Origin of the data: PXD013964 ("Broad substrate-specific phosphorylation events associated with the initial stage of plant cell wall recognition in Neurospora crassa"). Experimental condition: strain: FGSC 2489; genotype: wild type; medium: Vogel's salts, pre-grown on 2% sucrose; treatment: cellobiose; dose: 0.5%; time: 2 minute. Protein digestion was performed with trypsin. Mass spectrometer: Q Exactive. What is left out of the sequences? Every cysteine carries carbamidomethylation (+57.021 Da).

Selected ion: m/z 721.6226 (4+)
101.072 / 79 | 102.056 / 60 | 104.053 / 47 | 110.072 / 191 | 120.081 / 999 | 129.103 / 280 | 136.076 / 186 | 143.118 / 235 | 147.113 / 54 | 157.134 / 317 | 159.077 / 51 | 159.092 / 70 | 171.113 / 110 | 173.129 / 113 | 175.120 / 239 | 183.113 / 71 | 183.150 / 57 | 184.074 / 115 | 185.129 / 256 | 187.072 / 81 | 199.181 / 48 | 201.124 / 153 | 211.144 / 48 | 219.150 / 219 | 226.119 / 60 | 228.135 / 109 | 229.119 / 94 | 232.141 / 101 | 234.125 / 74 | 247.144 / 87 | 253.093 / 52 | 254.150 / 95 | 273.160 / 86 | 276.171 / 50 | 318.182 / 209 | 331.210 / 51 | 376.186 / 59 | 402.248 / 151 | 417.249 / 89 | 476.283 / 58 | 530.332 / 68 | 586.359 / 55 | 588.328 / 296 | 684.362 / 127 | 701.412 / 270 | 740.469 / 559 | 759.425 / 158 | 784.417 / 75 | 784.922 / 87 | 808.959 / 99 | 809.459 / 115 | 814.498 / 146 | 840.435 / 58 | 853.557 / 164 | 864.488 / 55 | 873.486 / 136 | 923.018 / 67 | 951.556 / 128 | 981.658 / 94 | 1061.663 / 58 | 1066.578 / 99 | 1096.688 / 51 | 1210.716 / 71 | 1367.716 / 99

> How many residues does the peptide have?
26 residues in total.

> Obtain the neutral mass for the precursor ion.
Using (m/z − 1.00728) × 4, the mass is 2882.461 Da.

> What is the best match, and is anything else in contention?
LAINFKEGEGEQSISDVDHLIWAVGR (confident, 99%)

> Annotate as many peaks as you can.
101.072 imm(Q); 102.056 imm(E); 110.072 imm(H); 120.081 imm(F); 143.118 internal-AV-CO; 157.134 a2; 159.077 internal-EG-CO; 159.092 imm(W); 171.113 internal-AV; 173.129 internal-SI-CO; 175.120 y1; 183.113 internal-SI-H2O; 185.129 b2; 187.072 internal-EG; 201.124 internal-SI; 228.135 internal-IN; 232.141 y2; 253.093 internal-DH; 276.171 internal-FK; 331.210 y3; 402.248 y4; 476.283 y8++; 588.328 y5; 684.362 y12++; 701.412 y6; 784.417 y14++; 784.922 y14++ iso1; 814.498 y7; 873.486 b8; 951.556 y8; 1066.578 y9; 1367.716 y12

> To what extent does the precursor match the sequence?
We calculate m/z 721.6213, so the error is +1.7 ppm.

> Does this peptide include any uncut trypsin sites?
The missed-cleavage count is 1, with no cut after K6.

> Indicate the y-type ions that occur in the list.
y1, y2, y3, y4, y5, y6, y7, y8, y9, y12 and y14.